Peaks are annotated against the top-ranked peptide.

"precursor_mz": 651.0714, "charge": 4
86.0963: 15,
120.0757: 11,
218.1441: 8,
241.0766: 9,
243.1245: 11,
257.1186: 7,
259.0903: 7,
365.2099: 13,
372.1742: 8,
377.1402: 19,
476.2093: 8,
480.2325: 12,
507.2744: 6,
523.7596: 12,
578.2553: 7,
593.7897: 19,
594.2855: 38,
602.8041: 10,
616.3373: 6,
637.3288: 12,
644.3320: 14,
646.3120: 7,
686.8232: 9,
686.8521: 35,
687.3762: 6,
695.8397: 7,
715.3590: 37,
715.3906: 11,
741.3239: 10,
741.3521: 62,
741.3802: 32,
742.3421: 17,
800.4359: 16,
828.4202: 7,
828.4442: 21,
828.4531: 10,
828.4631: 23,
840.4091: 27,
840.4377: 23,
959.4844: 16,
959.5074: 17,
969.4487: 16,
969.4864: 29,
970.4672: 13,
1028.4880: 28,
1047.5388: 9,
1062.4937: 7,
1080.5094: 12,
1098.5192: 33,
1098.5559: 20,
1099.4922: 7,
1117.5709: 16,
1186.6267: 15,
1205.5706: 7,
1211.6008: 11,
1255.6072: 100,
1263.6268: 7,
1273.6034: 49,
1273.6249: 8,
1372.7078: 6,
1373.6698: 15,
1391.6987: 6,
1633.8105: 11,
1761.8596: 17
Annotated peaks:
594.2855,y5
741.3521,y6
840.4377,y7
969.4864,y8
1098.5192,y9
1211.6008,y10
507.2744,b4
644.3320,b5
715.3590,b6
828.4442,b7
959.4844,b8
523.7596,b9(2+)
1117.5709,b10
602.8041,b11(2+)
646.3120,b12(2+)
695.8397,b13(2+)
1761.8596,b16
1080.5094,y9-H2O
970.4672,y18-H2O(2+)
593.7897,b11-H2O(2+)
1273.6034,b12-H2O
1373.6698,b13-NH3
686.8521,b13-H2O(2+)
259.0903,internal EE
372.1742,internal IEE
86.0963,immonium L/I
Best hit: [Carbamidomethyl]-AQLHHAIMSASSVIEEVFNDFAK
Est. probability: 0.65
Runners-up: something else 0.35
Observed mass: 2600.256 Da

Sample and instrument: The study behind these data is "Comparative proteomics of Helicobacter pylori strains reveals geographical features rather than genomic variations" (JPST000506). Proteolysis: trypsin.